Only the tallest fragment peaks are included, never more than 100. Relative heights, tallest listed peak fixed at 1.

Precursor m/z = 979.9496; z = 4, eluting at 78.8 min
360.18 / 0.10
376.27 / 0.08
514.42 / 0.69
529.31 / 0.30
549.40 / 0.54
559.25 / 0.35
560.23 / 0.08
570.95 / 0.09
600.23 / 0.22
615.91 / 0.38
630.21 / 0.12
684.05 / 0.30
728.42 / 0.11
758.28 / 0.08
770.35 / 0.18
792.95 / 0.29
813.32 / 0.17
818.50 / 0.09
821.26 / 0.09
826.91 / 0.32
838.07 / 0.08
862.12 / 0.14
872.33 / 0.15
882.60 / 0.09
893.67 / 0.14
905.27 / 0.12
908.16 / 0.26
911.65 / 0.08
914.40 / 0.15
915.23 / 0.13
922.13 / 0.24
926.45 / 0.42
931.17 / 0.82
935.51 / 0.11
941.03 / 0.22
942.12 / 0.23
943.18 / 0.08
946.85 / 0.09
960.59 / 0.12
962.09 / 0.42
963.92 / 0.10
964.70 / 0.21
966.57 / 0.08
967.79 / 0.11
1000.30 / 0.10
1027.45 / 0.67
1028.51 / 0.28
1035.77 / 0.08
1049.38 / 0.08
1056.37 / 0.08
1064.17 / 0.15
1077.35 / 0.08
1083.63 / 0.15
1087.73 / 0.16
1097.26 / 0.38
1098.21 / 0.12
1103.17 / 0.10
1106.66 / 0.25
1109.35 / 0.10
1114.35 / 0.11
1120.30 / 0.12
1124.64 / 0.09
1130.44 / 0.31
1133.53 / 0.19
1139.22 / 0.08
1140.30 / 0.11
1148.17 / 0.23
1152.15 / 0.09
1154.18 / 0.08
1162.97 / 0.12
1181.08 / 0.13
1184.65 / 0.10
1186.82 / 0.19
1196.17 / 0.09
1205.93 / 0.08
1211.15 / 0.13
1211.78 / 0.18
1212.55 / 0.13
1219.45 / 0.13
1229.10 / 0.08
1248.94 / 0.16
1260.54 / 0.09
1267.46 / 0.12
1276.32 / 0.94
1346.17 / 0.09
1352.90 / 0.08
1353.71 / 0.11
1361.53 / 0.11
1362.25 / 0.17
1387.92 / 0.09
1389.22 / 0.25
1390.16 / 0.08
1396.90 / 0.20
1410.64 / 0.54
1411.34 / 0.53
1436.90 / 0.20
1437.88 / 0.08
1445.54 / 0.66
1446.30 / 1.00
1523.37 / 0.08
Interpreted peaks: 514.42 -> y_10++, 529.31 -> y_5, 570.95 -> y_11++, 600.23 -> y_6, 684.05 -> y_13++, 770.35 -> y_8, 813.32 -> b_6, 862.12 -> y_16++, 926.45 -> y_17++, 1027.45 -> y_10, 1028.51 -> y_10 iso1, 1049.38 -> b_18-H3PO4++, 1056.37 -> b_8, 1083.63 -> y_20++, 1133.53 -> b_19++, 1148.17 -> y_21++, 1154.18 -> y_33-H3PO4+++, 1211.78 -> b_20++ or y_22++, 1276.32 -> b_21++, 1352.90 -> y_24++, 1361.53 -> b_11-H2O, 1389.22 -> b_23++, 1445.54 -> b_24++
Best hit: [TMT6plex]-ENSGPVENGVS[Phospho]DQEGEEQAREPELPC[Carbamidomethyl]GLAPAVSR 0.98
PTMs: a TMT 6/10/11-plex tag on the N-terminus, phosphorylation on S11 and carbamidomethylation on C26; Molecular formula: C155[13C]4H256N46[15N]O64PS; Theoretical neutral mass: 3915.7785 Da; Precursor mass error: -2.4 ppm; Intensity explained: 32%; Bond coverage: 14 of 33; Protein: Gem-associated protein 5 (GEMIN5, Q8TEQ6); Location: 768-801; Organism: Homo sapiens; Measured neutral mass: 3915.769 Da

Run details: Organism of origin: Homo sapiens. Recorded for this sample: strain: HEK293T; material: cells; extract: phosphopeptide enrichment (Fe-NTA); fraction: 2. Digestion: trypsin. Setup: Orbitrap Fusion Lumos, CID. Fragment m/z values are accurate only to about 0.5.